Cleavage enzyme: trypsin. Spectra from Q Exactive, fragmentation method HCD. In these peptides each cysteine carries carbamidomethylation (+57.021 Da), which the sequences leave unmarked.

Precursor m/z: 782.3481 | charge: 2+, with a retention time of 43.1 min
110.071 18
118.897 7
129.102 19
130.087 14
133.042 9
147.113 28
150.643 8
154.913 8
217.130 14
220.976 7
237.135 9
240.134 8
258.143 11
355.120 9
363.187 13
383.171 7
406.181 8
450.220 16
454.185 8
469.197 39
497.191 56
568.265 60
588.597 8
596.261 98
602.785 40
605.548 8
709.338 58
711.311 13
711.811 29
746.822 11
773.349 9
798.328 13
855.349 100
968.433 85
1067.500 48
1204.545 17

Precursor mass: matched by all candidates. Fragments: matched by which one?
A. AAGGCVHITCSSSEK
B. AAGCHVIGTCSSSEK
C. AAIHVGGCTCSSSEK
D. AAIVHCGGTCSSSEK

The answer is B. Matches (b and y ions) = 6 for A, 13 for B, 6 for C and 8 for D.

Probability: 99%
Interpreted peaks: [(855.349, "y8"), (596.261, "b6"), (968.433, "y9"), (568.265, "a6"), (709.338, "b7"), (497.191, "b5"), (1067.500, "y10"), (602.785, "y11++"), (469.197, "a5"), (147.113, "y1"), (129.102, "y1-H2O"), (110.071, "imm(H)"), (450.220, "y4"), (130.087, "y1-NH3"), (363.187, "y3"), (798.328, "y7"), (711.311, "y13++"), (258.143, "y2-H2O"), (746.822, "y14++"), (355.120, "internal GCH"), (773.349, "p-H2O++"), (237.135, "internal HV"), (133.042, "imm(C(cam))"), (454.185, "internal GCHV")]